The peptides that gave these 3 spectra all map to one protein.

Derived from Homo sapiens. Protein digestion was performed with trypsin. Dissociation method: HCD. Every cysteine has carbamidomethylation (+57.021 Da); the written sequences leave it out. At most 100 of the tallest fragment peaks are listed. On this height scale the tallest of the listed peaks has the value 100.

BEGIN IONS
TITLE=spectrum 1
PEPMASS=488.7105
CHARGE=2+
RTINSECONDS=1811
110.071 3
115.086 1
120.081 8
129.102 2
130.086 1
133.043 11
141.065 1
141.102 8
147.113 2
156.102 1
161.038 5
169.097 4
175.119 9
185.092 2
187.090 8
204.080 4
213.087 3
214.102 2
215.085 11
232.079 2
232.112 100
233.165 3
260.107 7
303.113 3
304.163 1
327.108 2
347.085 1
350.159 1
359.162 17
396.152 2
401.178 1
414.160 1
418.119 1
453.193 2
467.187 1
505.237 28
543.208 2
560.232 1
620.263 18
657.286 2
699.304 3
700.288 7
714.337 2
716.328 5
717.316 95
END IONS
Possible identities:
1. CVPN[+0.9840]SNER, 0.99
Identified fragments: 175.119 -> y1, 304.163 -> y2, 505.237 -> y4, 620.263 -> y5, 717.316 -> y6, 359.162 -> y6++, 260.107 -> b2, 401.178 -> y3-NH3, 699.304 -> y6-H2O, 700.288 -> y6-NH3, 350.159 -> y6-H2O++, 133.043 -> a1, 232.112 -> a2, 185.092 -> int(PN[+0.9840]-CO), 213.087 -> int(PN[+0.9840]), 414.160 -> int(PN[+0.9840]SN), 543.208 -> int(PN[+0.9840]SNE)

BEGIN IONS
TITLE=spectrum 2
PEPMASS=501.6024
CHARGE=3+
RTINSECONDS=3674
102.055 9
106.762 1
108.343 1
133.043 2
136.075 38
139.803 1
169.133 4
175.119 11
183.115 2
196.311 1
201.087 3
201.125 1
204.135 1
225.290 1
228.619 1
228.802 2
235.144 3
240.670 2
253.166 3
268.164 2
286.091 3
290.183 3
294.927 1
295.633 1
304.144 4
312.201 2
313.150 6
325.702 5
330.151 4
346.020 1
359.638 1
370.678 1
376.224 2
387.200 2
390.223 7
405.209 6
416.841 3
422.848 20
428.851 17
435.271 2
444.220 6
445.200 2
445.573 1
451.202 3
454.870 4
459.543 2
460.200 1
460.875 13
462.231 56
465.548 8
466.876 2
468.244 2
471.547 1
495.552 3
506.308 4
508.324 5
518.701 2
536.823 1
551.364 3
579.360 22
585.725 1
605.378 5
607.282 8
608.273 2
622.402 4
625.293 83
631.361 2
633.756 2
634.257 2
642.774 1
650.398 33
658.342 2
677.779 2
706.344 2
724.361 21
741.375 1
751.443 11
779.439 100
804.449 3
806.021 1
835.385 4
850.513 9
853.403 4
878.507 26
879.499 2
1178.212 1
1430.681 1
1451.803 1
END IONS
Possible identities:
1. [+42.0106]-LRPVAAEVYGTER, 0.99
Identified fragments: 175.119 -> y1, 405.209 -> y3, 462.231 -> y4, 625.293 -> y5, 313.150 -> y5++, 724.361 -> y6, 853.403 -> y7, 312.201 -> b2, 508.324 -> b4, 579.360 -> b5, 290.183 -> b5++, 650.398 -> b6, 325.702 -> b6++, 779.439 -> b7, 390.223 -> b7++, 878.507 -> b8, 387.200 -> y3-H2O, 444.220 -> y4-H2O, 445.200 -> y4-NH3, 607.282 -> y5-H2O, 304.144 -> y5-H2O++, 706.344 -> y6-H2O, 835.385 -> y7-H2O, 551.364 -> a5, 622.402 -> a6, 751.443 -> a7, 850.513 -> a8, 201.087 -> int(AE), 268.164 -> int(PVA), 468.244 -> int(PVAAE), 102.055 -> imm E, 136.075 -> imm Y

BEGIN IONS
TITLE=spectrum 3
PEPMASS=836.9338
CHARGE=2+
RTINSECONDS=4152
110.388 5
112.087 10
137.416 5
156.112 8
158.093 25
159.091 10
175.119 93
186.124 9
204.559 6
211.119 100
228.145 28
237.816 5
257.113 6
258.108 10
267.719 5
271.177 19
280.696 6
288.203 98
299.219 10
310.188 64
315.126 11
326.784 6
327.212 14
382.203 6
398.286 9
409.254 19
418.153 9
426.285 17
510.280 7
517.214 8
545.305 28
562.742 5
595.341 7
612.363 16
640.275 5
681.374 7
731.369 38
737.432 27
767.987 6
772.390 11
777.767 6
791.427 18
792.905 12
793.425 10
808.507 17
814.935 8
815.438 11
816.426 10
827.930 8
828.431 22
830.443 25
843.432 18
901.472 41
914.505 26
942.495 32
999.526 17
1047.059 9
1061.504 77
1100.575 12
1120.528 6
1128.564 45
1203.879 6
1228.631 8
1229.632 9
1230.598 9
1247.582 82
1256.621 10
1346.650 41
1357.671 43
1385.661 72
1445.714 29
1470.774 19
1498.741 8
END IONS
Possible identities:
1. ARVVWCAVGEQELR, 0.99
Identified fragments: 175.119 -> y1, 288.203 -> y2, 545.305 -> y4, 731.369 -> y6, 830.443 -> y7, 901.472 -> y8, 1061.504 -> y9, 1247.582 -> y10, 1346.650 -> y11, 1445.714 -> y12, 228.145 -> b2, 327.212 -> b3, 426.285 -> b4, 612.363 -> b5, 772.390 -> b6, 843.432 -> b7, 942.495 -> b8, 999.526 -> b9, 1128.564 -> b10, 1256.621 -> b11, 1385.661 -> b12, 1498.741 -> b13, 158.093 -> y1-NH3, 271.177 -> y2-NH3, 792.905 -> y13-NH3++, 211.119 -> b2-NH3, 310.188 -> b3-NH3, 409.254 -> b4-NH3, 595.341 -> b5-NH3, 299.219 -> a3, 398.286 -> a4, 815.438 -> a7, 914.505 -> a8, 1228.631 -> a11, 1357.671 -> a12, 827.930 -> precursor-H2O++, 258.108 -> int(EQ), 418.153 -> int(WCA), 112.087 -> imm R-NH3, 159.091 -> imm W, 1229.632 -> a11 iso1

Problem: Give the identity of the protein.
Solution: Lactotransferrin (LTF, P02788).

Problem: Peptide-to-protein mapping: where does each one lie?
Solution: LRPVAAEVYGTER (93-105), ARVVWCAVGEQELR (362-375), CVPNSNER (536-543).

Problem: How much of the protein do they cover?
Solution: The covered part amounts to 35 of 710 residues (5%).